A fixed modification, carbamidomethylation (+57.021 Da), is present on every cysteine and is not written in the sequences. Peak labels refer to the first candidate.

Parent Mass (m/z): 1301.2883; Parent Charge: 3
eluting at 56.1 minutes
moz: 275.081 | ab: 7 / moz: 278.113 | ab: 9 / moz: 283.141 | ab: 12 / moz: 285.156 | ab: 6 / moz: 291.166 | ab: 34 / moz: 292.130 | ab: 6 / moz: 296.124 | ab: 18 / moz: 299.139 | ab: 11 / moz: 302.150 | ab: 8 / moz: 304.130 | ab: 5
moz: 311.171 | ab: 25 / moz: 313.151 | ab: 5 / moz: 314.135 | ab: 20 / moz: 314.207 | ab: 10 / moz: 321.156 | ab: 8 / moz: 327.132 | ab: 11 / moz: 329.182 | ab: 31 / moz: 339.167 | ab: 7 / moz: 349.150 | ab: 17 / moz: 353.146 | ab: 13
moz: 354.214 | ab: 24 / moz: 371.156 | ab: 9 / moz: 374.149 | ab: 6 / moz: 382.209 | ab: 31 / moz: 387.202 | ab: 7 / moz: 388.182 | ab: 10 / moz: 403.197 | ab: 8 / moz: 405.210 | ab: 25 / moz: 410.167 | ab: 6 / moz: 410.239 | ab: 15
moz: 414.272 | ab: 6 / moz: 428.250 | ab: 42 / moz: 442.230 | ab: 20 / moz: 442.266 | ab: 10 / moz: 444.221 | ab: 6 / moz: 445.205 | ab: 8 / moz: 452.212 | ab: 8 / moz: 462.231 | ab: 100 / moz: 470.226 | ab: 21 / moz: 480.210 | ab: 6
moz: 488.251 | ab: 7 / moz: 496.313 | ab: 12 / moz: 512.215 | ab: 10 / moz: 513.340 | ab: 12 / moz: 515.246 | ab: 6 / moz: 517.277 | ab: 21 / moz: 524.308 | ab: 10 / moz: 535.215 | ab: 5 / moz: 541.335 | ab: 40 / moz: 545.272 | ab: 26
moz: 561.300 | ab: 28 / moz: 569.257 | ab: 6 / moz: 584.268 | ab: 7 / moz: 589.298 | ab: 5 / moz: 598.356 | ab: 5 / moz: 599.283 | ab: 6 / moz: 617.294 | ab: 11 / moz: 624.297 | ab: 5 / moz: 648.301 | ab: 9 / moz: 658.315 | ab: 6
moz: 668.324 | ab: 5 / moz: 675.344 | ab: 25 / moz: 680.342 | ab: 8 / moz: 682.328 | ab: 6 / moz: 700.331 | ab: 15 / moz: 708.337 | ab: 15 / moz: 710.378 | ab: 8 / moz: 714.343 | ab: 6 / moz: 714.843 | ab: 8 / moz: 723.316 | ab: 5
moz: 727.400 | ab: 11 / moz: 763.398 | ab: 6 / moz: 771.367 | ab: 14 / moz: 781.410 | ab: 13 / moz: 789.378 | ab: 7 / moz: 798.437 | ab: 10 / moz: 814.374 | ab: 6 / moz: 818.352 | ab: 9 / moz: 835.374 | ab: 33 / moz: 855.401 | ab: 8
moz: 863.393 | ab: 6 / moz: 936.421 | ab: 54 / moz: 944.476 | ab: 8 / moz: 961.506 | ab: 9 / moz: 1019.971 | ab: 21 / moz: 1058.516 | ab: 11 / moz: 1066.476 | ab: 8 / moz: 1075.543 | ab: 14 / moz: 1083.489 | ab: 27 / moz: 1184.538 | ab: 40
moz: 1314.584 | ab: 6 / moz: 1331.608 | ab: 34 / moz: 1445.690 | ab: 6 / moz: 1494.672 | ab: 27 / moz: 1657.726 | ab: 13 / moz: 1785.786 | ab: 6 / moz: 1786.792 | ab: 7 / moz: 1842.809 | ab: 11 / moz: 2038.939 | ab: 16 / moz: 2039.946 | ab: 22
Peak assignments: y(3)+ at 291.166 | y(4)+ at 405.210 | y(5)+ at 462.231 | y(6)+ at 561.300 | y(7)+ at 675.344 | y(8)+ at 835.374 | y(9)+ at 936.421 | y(10)+ at 1083.489 | y(11)+ at 1184.538 | y(12)+ at 1331.608 | y(13)+ at 1494.672 | y(14)+ at 1657.726 | y(16)+ at 1785.786 | y(17)+ at 1842.809 | y(19)+ at 2038.939 | y(19)++ at 1019.971 | b(3)+ at 314.207 | b(4)+ at 428.250 | b(5)+ at 541.335 | b(6)+ at 598.356 | b(7)+ at 727.400 | b(8)+ at 798.437 | b(9)+ at 961.506 | b(10)+ at 1075.543 | b(14)+ at 1445.690 | y(4)-H2O+ at 387.202 | y(4)-NH3+ at 388.182 | y(5)-H2O+ at 444.221 | y(5)-NH3+ at 445.205 | y(7)-NH3+ at 658.315 | y(8)-NH3+ at 818.352 | y(12)-NH3+ at 1314.584 | b(4)-H2O+ at 410.239 | b(5)-NH3+ at 524.308 | b(7)-NH3+ at 710.378 | b(8)-NH3+ at 781.410 | b(9)-NH3+ at 944.476 | b(10)-NH3+ at 1058.516 | a(5)+ at 513.340 | internal CN at 275.081 | internal YN at 278.113 | internal NIG at 285.156 | internal GAY at 292.130 | internal PDT-H2O at 296.124 | internal YY-CO at 299.139 | internal PVGG at 311.171 | internal PDT at 314.135 | internal YY at 327.132 | internal ITN at 329.182 | internal AYN at 349.150 | internal PDTG at 371.156 | internal CNV at 374.149 | internal PVGGA at 382.209 | internal ITNI at 442.266 | internal PDTGV at 470.226 | internal PVGGAY at 545.272 | internal PDTGVF at 617.294 | y(16)+ isotope at 1786.792 | y(19)+ isotope at 2039.946
Match: VITNIGEAYNPDTGVFTAPVGGAYYFTFTCNVGNSGK
Conf.: almost certain
PTMs: only the fixed ones; Formula: C176H257N43O56S; Error: +3.2 ppm; Intensity explained: 75%; Bond coverage: 24 of 36; Measured neutral mass: 3900.843 Da

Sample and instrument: The proteins had been digested by trypsin. Which instrument and fragmentation? Q Exactive and HCD.